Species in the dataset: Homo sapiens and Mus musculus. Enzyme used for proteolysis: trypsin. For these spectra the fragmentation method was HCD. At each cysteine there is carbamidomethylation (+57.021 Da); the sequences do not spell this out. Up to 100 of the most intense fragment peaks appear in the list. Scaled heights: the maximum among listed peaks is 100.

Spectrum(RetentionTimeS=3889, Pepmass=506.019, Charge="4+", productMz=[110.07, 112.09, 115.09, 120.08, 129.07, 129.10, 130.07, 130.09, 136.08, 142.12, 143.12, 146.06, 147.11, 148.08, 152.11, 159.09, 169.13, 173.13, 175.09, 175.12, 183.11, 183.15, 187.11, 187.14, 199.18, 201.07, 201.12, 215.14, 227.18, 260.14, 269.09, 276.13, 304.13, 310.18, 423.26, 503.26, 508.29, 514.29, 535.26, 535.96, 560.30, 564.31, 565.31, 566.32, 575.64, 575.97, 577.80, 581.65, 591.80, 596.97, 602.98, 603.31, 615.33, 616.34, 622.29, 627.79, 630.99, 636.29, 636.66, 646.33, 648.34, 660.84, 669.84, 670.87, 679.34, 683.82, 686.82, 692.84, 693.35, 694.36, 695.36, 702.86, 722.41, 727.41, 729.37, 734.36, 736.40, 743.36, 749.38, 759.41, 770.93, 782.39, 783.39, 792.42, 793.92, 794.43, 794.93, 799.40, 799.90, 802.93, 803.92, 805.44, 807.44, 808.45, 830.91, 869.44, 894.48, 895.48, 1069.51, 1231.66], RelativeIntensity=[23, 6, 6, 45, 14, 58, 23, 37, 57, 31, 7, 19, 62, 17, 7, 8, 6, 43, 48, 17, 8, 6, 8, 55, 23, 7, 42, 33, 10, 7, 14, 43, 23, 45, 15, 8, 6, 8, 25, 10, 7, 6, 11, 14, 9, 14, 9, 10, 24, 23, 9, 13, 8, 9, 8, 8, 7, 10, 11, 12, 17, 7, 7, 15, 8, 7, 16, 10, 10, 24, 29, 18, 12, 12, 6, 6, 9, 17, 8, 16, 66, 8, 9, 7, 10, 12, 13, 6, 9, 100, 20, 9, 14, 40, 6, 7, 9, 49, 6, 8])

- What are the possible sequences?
  ITW[+15.9949]SIIREHM[+15.9949]GEILYK
Reliability: 85%

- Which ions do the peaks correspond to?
  147.11 y1; 310.18 y2; 423.26 y3; 722.41 y6; 869.44 y7; 702.86 y11(2+); 759.41 y12(2+); 802.93 y13(2+); 602.98 y14(3+); 636.66 y15(3+); 215.14 b2; 508.29 b8(2+); 743.36 b12(2+); 799.90 b13(2+); 129.10 y1-H2O; 130.09 y1-NH3; 670.87 y11-CH4SO(2+); 694.36 y11-NH3(2+); 727.41 y12-CH4SO(2+); 770.93 y13-CH4SO(2+); 793.92 y13-H2O(2+); 669.84 b11-H2O(2+); 734.36 b12-H2O(2+); 187.14 a2; 110.07 immonium H; 112.09 immonium R-NH3; 136.08 immonium Y; 159.09 immonium W; 603.31 y14(3+) isotope

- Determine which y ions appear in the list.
  y1, y2, y3, y6, y7, y11, y12, y13, y14 and y15.

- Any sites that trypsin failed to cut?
  Count: 1. Location: after R7.